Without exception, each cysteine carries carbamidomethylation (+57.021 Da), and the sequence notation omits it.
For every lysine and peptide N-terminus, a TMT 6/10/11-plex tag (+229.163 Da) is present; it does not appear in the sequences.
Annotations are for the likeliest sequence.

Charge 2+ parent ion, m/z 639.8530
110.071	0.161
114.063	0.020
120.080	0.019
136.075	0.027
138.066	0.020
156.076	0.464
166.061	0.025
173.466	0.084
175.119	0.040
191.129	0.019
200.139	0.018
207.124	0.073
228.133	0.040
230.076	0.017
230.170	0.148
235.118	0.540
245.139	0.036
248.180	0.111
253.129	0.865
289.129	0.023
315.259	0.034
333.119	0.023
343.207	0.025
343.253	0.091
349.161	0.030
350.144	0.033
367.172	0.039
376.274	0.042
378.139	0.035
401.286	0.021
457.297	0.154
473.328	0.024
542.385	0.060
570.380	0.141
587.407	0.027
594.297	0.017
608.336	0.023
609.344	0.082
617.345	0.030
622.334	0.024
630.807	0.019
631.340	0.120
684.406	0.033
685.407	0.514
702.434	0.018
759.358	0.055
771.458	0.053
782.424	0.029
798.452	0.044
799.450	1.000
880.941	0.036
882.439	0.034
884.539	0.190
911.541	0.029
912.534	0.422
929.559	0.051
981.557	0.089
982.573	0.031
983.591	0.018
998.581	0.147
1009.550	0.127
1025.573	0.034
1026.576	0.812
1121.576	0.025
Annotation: 156.076 y1, 253.129 y2, 367.172 y3, 594.297 y5, 343.253 b1, 457.297 b2, 570.380 b3, 685.407 b4, 799.450 b5, 912.534 b6, 1026.576 b7, 138.066 y1-H2O, 235.118 y2-H2O, 349.161 y3-H2O, 350.144 y3-NH3, 782.424 b5-NH3, 1009.550 b7-NH3, 315.259 a1, 542.385 a3, 771.458 a5, 884.539 a6, 998.581 a7, 631.340 precursor-NH3++, 200.139 int(NI-CO), 228.133 int(NI), 230.076 int(DN), 110.071 immonium H, 230.170 tag ion
Possible sequences:
1) LNIDNINPH - 99%
Molecular formula: C53[13C]4H92N15[15N]O17
Calculated monoisotopic mass: 1277.6931 Da
Precursor error: -1.3 ppm
Explained intensity: 82%
Cleavages seen: 8 of 8
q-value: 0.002
Protein match: Glutamate pyruvate transaminase (CTHT_0044020, G0S8Z8)
Position in protein: 11-19
Organism: Chaetomium thermophilum
Order not shown by the fragments: none

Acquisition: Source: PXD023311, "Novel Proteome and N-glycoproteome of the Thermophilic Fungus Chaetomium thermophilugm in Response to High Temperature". Taxonomy: Thermochaetoides thermophila. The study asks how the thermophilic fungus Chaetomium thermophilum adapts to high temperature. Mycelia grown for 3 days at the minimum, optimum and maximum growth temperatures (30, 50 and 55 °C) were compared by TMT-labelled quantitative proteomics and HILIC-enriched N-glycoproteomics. Conditions of this sample: strain: CGMCC 3.17990; material: mycelium; medium: CCM medium; time: 3 days growth; temperature: 30, 50 and 55 °C mixed in one TMT set; fraction: 18. Protease: trypsin. For these measurements the instrument was Q Exactive Plus and fragmentation was done by HCD.